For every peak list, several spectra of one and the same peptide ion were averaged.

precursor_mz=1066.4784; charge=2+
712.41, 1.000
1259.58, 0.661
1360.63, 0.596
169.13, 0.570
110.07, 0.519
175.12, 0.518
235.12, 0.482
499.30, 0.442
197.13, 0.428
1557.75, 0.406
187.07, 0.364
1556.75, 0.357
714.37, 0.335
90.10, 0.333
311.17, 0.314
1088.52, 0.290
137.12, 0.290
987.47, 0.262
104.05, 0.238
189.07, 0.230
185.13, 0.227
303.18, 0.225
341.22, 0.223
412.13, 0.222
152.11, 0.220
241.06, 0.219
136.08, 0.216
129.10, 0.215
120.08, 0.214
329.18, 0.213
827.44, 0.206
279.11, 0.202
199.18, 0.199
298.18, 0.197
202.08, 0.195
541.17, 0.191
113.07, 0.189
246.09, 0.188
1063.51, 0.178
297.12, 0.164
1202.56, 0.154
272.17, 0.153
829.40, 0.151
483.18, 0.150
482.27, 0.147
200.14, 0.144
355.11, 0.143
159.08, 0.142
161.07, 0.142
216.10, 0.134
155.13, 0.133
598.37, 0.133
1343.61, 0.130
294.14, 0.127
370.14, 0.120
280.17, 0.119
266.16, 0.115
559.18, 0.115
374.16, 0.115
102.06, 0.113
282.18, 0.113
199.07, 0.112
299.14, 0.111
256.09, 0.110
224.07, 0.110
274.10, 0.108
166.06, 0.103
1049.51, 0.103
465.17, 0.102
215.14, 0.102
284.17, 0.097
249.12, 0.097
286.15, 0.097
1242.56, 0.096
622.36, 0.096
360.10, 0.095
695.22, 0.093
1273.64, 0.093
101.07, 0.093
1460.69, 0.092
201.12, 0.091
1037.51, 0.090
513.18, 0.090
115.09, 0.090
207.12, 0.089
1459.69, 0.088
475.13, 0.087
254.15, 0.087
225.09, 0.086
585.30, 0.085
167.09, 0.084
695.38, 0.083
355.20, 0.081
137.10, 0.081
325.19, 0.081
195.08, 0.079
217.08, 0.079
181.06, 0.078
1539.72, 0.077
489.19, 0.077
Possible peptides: {"GMGESNPVTGNTC[Carbamidomethyl]DNVK[Crotonyl]QR": "99%"}
Chemical formula: C84H138N28O33S2
Organism: Escherichia coli
Order taken from the database: G1-M2, E4-N6
Peak identities:
175.12  y1 +R
303.18  y2 +Q
499.30  y3 +K[Crotonyl]
598.37  y4 +V
712.41  y5 +N
827.44  y6 +D
987.47  y7 +C[Carbamidomethyl]
1088.52  y8 +T
1202.56  y9 +N
1259.58  y10 +G
1360.63  y11 +T
1459.69  y12 +V
1556.75  y13 +P
189.07  b2 +GM
246.09  b3 +G
286.15  y2-NH3
482.27  y3-NH3
695.38  y5-NH3
1242.56  y10-NH3
1343.61  y11-NH3
1539.72  y13-NH3
559.18  b6-NH3
161.07  a2
256.09  int GES-H2O
274.10  int GES
280.17  int PVT-H2O
298.18  int PVT
299.14  int SNP
311.17  int NPV
355.20  int PVTG
374.16  int TGNT
101.07  Imm-Q
102.06  Imm-E
104.05  Imm-M
1460.69  y12 iso1
1557.75  y13 iso1

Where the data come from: The sample analysed here came from Escherichia coli. MS2 fragmentation method: HCD.